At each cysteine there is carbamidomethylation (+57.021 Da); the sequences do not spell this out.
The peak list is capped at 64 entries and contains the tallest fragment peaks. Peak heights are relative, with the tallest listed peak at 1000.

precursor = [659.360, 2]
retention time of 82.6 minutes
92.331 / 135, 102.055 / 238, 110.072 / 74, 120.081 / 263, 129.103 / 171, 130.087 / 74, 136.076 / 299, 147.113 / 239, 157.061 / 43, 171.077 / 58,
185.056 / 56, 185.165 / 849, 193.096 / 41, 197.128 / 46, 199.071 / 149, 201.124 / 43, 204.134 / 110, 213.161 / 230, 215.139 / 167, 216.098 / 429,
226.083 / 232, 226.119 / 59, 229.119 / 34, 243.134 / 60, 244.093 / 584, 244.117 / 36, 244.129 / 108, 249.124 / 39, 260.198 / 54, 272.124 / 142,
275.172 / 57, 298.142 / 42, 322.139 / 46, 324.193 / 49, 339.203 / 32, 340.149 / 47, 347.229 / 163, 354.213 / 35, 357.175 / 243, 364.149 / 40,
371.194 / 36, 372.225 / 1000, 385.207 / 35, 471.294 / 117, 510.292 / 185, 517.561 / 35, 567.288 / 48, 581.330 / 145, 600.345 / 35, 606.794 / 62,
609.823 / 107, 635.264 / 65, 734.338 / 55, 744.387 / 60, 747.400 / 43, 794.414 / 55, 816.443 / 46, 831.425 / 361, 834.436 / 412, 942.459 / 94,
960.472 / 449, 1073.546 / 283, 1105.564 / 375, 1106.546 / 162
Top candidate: VLN(deam)GVSFEVPAGK, 98%
Chemical formula: C60H96N14O19; Backbone bonds with an ion: 10 of 12; Protein: Iron-sulfur clusters transporter ABCB7, mitochondrial (Abcb7, Q61102); Species: Mus musculus; Precursor neutral mass: 1316.705 Da
Assignments: 102.055: immonium E, 120.081: immonium F, 129.103: y1-H2O, 130.087: y1-NH3, 147.113: y1, 185.165: a2, 204.134: y2, 213.161: b2, 226.119: int. PAG, 244.129: int. GVS, 272.124: int. N(deam)GV, 275.172: y3, 354.213: y4-H2O, 364.149: int. SFE, 372.225: y4, 385.207: b4, 471.294: y5, 609.823: y12 2+, 747.400: y7, 834.436: y8, 1105.564: y11

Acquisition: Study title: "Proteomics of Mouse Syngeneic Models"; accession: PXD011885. The origin of the sample is Mus musculus. Experimental condition: strain: A20; tumor type: B cell lymphoma; extract: membrane-enriched fraction. Proteins were subjected to digestion with trypsin. MS/MS on Q Exactive, fragmentation by HCD.